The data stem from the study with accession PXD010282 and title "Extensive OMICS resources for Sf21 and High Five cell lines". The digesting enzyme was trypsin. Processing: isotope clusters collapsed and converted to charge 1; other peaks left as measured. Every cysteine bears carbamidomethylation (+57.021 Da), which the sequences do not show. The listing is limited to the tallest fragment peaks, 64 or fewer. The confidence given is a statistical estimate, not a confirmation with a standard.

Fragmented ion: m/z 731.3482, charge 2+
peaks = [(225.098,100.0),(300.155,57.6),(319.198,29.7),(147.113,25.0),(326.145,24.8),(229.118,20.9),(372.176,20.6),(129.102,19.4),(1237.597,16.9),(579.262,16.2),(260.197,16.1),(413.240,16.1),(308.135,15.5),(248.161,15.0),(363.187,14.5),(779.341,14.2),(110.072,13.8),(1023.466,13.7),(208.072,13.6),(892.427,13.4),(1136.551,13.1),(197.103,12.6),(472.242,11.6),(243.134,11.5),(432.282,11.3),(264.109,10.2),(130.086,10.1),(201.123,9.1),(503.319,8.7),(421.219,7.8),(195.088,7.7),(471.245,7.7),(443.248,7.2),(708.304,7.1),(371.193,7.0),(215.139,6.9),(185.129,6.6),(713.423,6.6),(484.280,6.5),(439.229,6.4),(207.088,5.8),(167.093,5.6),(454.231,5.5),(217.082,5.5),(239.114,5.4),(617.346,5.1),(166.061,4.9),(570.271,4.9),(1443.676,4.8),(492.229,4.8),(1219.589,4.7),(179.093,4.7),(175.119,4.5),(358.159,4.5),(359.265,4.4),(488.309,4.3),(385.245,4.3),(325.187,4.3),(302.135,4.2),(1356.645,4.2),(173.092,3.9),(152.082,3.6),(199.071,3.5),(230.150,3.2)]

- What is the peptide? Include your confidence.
  SHTLMLAESESEK
Probability: 99%

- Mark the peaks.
  110.072 immonium H, 129.102 y1-H2O, 130.086 y1-NH3, 147.113 y1, 185.129 int. LA, 197.103 a2, 199.071 int. ES-H2O, 207.088 b2-H2O, 215.139 int. TL, 217.082 int. ES, 225.098 b2, 239.114 int. HT, 308.135 b3-H2O, 326.145 b3, 363.187 y3, 421.219 b4-H2O, 439.229 b4, 492.229 y4, 570.271 b5, 579.262 y5, 708.304 y6, 779.341 y7, 892.427 y8, 1023.466 y9, 1136.551 y10, 1219.589 y11-H2O, 1237.597 y11, 1356.645 y12-H2O

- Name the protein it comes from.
  non-specific serine/threonine protein kinase (LOC118276640, A0A9R0DZ51, Spodoptera frugiperda), residues 1279 to 1291 (other genes whose proteins hold it: 2).

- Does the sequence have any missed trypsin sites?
  None.

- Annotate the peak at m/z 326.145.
  m/z 326.145 represents b3, namely the first 3 residues (SHT), charge 1+.

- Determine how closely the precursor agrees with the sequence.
  Calculated m/z: 731.3481; error: +0.1 ppm.